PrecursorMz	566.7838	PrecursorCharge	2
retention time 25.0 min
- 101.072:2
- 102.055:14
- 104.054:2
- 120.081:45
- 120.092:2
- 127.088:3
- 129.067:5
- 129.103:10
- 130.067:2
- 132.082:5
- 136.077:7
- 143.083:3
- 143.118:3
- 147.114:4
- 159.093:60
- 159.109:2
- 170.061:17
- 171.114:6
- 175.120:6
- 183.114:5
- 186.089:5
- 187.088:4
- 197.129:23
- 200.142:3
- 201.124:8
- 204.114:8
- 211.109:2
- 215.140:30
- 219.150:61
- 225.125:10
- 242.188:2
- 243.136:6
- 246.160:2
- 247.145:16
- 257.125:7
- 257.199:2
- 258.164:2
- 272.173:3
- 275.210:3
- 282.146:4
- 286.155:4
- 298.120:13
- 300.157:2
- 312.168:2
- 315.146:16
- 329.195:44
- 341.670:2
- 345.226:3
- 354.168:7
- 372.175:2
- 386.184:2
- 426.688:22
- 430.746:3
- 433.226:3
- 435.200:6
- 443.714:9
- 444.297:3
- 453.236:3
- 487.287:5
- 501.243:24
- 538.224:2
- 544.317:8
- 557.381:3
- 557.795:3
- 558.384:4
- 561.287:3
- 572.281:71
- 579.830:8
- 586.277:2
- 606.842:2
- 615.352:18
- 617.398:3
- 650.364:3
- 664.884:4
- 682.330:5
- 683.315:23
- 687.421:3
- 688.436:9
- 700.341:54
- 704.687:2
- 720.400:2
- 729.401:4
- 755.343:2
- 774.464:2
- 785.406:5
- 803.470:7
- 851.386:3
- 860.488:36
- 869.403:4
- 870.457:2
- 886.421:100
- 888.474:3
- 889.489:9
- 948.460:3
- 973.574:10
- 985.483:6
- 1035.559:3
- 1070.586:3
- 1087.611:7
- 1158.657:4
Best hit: FVWQAGDGPR
Est. probability: 0.99
Not ruled out: nothing close
Mods: none; Formula: C52H73N15O14; Share of listed intensity explained: 57%; Backbone bonds with an ion: 8 of 9; Source protein: 3-beta hydroxysteroid dehydrogenase (C3Y92_03595, A0A4P6HIW9); Precursor neutral mass: 1131.553 Da
Peak identities: 175.120 -> y_1, 272.173 -> y_2, 329.195 -> y_3, 501.243 -> y_5, 572.281 -> y_6, 700.341 -> y_7, 886.421 -> y_8, 443.714 -> y_8²⁺, 985.483 -> y_9, 247.145 -> b_2, 433.226 -> b_3, 561.287 -> b_4, 312.168 -> y_3-NH3, 682.330 -> y_7-H2O, 683.315 -> y_7-NH3, 341.670 -> y_7-H2O²⁺, 869.403 -> y_8-NH3, 435.200 -> y_8-NH3²⁺, 219.150 -> a_2, 129.067 -> internal AG, 257.125 -> internal QAG, 286.155 -> internal VW, 315.146 -> internal WQ, 386.184 -> internal WQA, 101.072 -> imm. Q, 120.081 -> imm. F, 159.093 -> imm. W
Probable co-eluting peptide: EIEVAANLGDATQLKK (3+, m/z 567.32): 147.114 -> y_1, 243.136 -> b_2, 275.210 -> y_2, 372.175 -> b_3, 617.398 -> y_5, 688.436 -> y_6, 803.470 -> y_7, 860.488 -> y_8, 973.574 -> y_9, 1087.611 -> y_10, 1158.657 -> y_11

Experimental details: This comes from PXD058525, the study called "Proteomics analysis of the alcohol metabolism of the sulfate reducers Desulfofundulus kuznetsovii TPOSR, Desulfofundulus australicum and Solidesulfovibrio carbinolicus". Sample conditions: material: cells; genotype: wild type; treatment: electron donor: methanol; dose: 20 mM; medium: sulfate basal medium with cobalt and vitamin B12; time: mid-exponential phase. Enzyme used for proteolysis: trypsin. The peptide ions were fragmented by HCD; the mass spectrometer was Orbitrap Exploris 480.